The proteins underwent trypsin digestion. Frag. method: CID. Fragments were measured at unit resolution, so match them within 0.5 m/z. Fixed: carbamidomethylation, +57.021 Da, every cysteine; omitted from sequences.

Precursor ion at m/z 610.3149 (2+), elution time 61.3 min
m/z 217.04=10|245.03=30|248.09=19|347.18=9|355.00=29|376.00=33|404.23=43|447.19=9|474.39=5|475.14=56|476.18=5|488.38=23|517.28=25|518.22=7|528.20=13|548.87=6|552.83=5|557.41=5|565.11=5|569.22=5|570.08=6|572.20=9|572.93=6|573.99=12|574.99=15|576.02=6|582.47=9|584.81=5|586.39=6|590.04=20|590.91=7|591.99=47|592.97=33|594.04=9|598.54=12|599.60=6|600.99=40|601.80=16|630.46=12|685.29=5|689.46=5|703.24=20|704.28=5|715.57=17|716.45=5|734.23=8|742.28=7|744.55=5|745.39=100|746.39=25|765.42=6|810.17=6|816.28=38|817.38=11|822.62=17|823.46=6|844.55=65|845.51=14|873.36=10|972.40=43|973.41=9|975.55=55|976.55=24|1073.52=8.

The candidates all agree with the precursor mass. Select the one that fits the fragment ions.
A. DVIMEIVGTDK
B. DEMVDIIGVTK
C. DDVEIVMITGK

B

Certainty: firm, 99%
Interpreted peaks:
248.09 → y2
347.18 → y3
404.23 → y4
517.28 → y5
630.46 → y6
745.39 → y7
844.55 → y8
975.55 → y9
488.38 → y9^2
552.83 → y10^2
245.03 → b2
376.00 → b3
475.14 → b4
590.04 → b5
703.24 → b6
816.28 → b7
873.36 → b8
972.40 → b9
1073.52 → b10
572.20 → b5-H2O
685.29 → b6-H2O
217.04 → a2
447.19 → a4
600.99 → precursor-H2O^2
476.18 → b4 13C
518.22 → y5 13C
590.91 → b5 13C
704.28 → b6 13C
746.39 → y7 13C
817.38 → b7 13C
845.51 → y8 13C
973.41 → b9 13C
976.55 → y9 13C